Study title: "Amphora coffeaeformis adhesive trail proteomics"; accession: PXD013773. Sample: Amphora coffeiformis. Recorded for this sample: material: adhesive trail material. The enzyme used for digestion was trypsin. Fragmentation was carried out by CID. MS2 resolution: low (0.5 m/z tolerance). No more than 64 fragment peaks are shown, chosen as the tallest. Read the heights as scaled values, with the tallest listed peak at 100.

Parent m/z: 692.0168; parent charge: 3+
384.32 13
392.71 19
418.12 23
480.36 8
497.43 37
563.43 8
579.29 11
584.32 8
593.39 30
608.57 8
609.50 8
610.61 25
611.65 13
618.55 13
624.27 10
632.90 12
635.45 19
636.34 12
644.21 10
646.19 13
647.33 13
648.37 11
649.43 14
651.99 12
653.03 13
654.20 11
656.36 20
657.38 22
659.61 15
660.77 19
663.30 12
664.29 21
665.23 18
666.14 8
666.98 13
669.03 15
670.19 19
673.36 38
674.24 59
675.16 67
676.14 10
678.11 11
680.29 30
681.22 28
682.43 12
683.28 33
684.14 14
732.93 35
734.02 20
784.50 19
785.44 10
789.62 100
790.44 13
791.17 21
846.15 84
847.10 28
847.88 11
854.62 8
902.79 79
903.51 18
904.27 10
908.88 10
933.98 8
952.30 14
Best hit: GNVLIIDEN[Ammonia-loss]GPGKPPDDNVK (less likely, 30%); or GNVLIIDENGPGKPPDDN[Ammonia-loss]VK (less likely, 5%)
Interpreted peaks under the best match: b4 (384.32), b5-NH3 (480.36), b5 (497.43), b13++ (646.19), y19+++ (673.36), y13++ (675.16), y14++ (732.93), y7 (784.50), y7 iso1 (785.44), y15++ (789.62), y16++ (846.15), b8 (854.62), y17++ (902.79), y18++ (952.30)